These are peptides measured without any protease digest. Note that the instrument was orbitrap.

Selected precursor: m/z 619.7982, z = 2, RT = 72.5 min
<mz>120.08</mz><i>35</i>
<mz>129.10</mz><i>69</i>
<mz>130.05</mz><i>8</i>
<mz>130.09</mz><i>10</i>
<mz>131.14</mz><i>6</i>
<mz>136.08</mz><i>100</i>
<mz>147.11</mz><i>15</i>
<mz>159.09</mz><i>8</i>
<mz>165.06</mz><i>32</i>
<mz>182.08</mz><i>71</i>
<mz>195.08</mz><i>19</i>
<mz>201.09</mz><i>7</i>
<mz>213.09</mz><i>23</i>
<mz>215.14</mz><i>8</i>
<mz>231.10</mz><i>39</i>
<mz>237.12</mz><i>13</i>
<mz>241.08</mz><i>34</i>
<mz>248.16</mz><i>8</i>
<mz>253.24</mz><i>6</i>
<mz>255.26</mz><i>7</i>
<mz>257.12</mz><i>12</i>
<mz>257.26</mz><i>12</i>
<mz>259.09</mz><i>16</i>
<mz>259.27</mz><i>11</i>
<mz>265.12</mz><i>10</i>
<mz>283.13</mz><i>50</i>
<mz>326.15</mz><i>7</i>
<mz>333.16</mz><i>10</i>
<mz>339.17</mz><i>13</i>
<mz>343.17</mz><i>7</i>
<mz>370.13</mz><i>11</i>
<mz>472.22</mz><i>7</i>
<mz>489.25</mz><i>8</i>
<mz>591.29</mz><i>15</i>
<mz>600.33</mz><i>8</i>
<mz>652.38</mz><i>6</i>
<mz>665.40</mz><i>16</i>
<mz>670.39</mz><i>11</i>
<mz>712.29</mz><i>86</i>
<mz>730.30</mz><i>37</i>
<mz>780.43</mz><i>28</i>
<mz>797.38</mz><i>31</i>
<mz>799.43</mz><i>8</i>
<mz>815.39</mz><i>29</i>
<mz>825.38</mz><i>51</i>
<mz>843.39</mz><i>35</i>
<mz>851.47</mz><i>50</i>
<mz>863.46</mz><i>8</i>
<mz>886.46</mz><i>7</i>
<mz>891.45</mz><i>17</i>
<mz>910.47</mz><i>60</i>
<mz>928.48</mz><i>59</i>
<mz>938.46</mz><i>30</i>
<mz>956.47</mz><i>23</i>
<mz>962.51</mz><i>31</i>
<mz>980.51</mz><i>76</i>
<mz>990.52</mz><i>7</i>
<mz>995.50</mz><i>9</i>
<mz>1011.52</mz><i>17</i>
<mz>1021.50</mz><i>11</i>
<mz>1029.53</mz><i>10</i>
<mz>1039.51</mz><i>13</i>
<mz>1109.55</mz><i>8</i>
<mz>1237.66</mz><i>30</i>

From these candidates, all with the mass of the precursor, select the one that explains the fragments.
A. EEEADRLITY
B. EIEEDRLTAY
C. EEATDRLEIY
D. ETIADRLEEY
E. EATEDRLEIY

Pick A, EEEADRLITY.

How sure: 99%
Ion assignments: 136.08 (imm(Y)), 712.29 (b6-H2O), 980.51 (y8), 182.08 (y1), 928.48 (a8), 825.38 (b7-H2O), 283.13 (y2), 851.47 (y7), 231.10 (a2), 730.30 (b6), 843.39 (b7), 241.08 (b2-H2O), 938.46 (b8-H2O), 815.39 (a7), 780.43 (y6), 956.47 (b8), 259.09 (b2), 665.40 (y5), 1039.51 (b9-H2O), 370.13 (b3-H2O), 265.12 (y2-H2O), 215.14 (int IT), 1109.55 (y9), 343.17 (int ADR), 201.09 (int EA), 472.22 (int EADR)